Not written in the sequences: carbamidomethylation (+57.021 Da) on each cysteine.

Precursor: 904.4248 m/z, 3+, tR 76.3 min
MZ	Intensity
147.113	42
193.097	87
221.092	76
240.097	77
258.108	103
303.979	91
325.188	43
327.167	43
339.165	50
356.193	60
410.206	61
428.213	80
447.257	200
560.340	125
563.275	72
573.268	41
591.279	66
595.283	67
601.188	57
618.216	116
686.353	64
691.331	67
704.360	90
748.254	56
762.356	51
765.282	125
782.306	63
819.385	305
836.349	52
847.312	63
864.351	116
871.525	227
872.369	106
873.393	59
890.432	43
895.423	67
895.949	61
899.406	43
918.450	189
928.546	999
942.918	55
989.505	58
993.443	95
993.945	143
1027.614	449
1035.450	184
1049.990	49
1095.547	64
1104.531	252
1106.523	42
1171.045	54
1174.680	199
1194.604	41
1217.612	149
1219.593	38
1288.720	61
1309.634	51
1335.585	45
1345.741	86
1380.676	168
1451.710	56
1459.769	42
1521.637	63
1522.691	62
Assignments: 872.37 = y8, 1035.45 = y9, 1335.59 = y12, 1521.64 = y14, 899.41 = y16^2+, 942.92 = y17^2+, 993.44 = y18^2+, 1049.99 = y19^2+, 1171.05 = y21^2+, 258.11 = b2, 240.10 = b2-H2O, 595.28 = b5-H2O, 993.95 = y18^2+ M+1
Suggested sequence: EQINQLTSYIDASNVYGSSEHEAR
How sure: highly likely
Modifications: none
Molecular formula: C114H175N33O44
Monoisotopic mass: 2710.2471 Da
Precursor mass error: +2.0 ppm
Intensity explained: 16%
Bonds covered: 10 of 23
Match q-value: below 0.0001
Protein match: Lactoperoxidase (PXDN, A0A3Q1LMN6)
Location: 898-921
Taxon: Bos taurus
Precursor neutral mass: 2710.253 Da
Order not shown by the fragments: E1-Q2, N4-Q5, Y9-I10, D11-A12, S13-V15, G17-R24

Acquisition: The sample originates from Bos taurus. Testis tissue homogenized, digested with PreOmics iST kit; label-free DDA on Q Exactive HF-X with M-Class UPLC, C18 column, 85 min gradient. Recorded for this sample: material: testes parenchyma. Proteolytic enzyme: trypsin. The fragmentation method was HCD.